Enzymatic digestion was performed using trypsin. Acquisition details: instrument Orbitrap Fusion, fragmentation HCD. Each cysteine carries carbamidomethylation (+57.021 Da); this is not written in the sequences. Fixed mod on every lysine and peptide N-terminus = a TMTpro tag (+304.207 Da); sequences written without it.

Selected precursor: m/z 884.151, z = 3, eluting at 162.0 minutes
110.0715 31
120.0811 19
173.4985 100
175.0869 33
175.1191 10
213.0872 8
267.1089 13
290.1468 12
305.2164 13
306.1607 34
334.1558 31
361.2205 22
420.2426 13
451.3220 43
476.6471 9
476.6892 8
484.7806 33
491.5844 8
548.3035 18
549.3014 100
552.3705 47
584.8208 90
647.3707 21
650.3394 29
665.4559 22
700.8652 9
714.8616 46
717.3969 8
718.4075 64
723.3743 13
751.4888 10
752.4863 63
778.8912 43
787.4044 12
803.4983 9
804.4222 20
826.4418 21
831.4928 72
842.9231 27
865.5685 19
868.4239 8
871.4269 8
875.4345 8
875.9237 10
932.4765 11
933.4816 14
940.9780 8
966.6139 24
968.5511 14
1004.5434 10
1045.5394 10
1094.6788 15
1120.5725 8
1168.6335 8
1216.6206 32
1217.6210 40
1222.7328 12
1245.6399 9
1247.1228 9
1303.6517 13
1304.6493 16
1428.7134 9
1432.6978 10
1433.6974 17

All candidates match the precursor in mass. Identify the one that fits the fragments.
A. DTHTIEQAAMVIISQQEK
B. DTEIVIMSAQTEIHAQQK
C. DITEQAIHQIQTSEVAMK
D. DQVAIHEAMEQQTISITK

DQVAIHEAMEQQTISITK, choice D. Ion matches (b and y): 2 for A, 3 for B, 4 for C and 23 for D.

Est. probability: 0.99
Annotation: 451.3220 (y1), 552.3705 (y2), 665.4559 (y3), 752.4863 (y4), 865.5685 (y5), 966.6139 (y6), 1094.6788 (y7), 1222.7328 (y8), 420.2426 (b1), 548.3035 (b2), 647.3707 (b3), 718.4075 (b4), 831.4928 (b5), 968.5511 (b6), 484.7806 (b6++), 549.3014 (b7++), 1168.6335 (b8), 584.8208 (b8++), 650.3394 (b9++), 1428.7134 (b10), 714.8616 (b10++), 778.8912 (b11++), 842.9231 (b12++), 940.9780 (b14-H2O++), 803.4983 (a5), 267.1089 (internal HE), 110.0715 (immonium H), 305.2164 (tag ion)